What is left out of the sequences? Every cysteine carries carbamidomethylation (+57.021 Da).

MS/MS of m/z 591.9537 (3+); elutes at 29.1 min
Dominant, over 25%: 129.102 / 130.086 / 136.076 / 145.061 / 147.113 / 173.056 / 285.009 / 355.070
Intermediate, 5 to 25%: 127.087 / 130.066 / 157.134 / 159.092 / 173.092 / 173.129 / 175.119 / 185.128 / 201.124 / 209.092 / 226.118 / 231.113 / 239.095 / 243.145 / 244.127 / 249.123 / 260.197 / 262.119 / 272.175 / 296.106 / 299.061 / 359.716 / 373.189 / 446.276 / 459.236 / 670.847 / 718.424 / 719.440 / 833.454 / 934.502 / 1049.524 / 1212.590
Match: [+43.0058]-EFNKYDTDGSKWIK, probability 0.99
Modified residues: carbamylation on the N-terminus
Theoretical neutral mass: 1772.8370 Da
Matched intensity: 62%
Cleavages seen: 10 of 13
Taxon: Homo sapiens
Precursor neutral mass: 1772.839 Da
Residues whose order the peaks leave open: F2-N3, G9-K11
Fragment annotation: y1-H2O+ (129.10), b1+ (173.06), y1+ (147.11), a1+ (145.06), y1-NH3+ (130.09), Y immonium (136.08), W immonium (159.09), y6+ (718.42), y6++ (359.72), y3+ (446.28), y2+ (260.20), NK internal (243.15), y7+ (833.45), y9+ (1049.52), y10+ (1212.59), y8+ (934.50), y8-NH3++ (459.24), y11++ (670.85), FN internal (262.12)

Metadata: Sampled organism(s): Homo sapiens. Experimental condition: material: lung tissue; clinical group: lung squamous cell carcinoma tumor; method: label-free LC-MS/MS, Q Exactive, basic reversed-phase fractionation; fraction: bRPLC fraction 01. The digestion used trypsin. Dissociation method: HCD.